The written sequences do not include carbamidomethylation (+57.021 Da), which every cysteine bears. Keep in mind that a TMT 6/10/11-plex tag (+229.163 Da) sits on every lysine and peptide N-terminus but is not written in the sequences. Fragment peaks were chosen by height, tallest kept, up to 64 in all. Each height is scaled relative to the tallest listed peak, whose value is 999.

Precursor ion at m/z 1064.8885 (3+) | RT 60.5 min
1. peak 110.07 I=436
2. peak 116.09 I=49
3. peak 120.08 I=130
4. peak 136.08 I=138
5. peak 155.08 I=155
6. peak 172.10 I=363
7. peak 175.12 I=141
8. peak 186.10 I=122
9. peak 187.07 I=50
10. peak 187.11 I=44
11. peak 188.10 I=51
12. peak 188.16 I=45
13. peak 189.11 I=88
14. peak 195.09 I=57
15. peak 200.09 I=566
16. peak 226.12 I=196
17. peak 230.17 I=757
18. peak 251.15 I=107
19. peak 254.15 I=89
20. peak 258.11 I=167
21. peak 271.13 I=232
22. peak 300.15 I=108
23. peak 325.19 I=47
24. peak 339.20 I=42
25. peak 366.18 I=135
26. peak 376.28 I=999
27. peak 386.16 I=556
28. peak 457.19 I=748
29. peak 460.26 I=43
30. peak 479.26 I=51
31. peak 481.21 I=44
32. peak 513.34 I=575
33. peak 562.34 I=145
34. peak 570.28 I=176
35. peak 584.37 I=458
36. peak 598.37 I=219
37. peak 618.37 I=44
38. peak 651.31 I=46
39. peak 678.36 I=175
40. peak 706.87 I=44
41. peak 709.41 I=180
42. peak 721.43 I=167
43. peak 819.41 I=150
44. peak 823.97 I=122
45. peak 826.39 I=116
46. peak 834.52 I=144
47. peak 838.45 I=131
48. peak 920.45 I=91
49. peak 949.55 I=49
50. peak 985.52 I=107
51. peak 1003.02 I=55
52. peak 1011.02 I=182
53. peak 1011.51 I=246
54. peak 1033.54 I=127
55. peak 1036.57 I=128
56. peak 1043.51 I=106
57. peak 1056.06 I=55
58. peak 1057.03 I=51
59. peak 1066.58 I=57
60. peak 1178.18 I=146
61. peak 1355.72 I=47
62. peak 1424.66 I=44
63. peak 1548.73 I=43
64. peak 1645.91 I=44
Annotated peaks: -
Sequences that fit: not identified
Neutral mass: 3191.644 Da

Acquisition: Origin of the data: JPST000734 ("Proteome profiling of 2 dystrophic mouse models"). Sample source (organism): Mus musculus. Proteolysis: trypsin. Peptides were fragmented with HCD and the spectra were recorded on Q Exactive.